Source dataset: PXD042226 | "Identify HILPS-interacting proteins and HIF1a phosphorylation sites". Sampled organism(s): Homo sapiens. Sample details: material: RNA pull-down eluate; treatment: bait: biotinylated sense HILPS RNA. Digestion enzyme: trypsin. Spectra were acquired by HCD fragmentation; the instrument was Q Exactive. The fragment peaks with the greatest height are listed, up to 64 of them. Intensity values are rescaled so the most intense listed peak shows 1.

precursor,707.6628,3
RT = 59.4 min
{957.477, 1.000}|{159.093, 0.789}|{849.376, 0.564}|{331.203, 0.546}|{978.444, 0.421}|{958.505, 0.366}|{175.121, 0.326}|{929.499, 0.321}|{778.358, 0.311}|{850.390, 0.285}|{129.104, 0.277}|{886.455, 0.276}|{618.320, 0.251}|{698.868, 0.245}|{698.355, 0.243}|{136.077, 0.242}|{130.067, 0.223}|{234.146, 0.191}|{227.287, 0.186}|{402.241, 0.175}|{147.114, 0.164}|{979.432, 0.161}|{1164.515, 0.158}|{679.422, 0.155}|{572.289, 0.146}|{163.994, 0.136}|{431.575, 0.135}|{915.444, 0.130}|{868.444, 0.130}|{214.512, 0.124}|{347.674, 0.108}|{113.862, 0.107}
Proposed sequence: AGVRPSSSGSAWEAC[Carbamidomethyl]SEAPSK
Probability: 90%
Modified residues: carbamidomethylation on C15
Chemical formula: C87H137N27O33S
Precursor error: +3.4 ppm
Intensity explained: 66%
Protein: General transcription factor 3C polypeptide 1 (GTF3C1, Q12789)
Protein positions: 839-859
Organism: Homo sapiens
Order taken from the database: A1-S10, S16-E17
Labelled peaks:
y1-H2O 129.104
y1 147.114
imm(W) 159.093
y2 234.146
y3 331.203
y4 402.241
b12^2 572.289
y6 618.320
y7 778.358
y8 849.376
b10-H2O 868.444
b10 886.455
a11 929.499
b11 957.477
y9 978.444
b20-NH3^2 979.432
y10 1164.515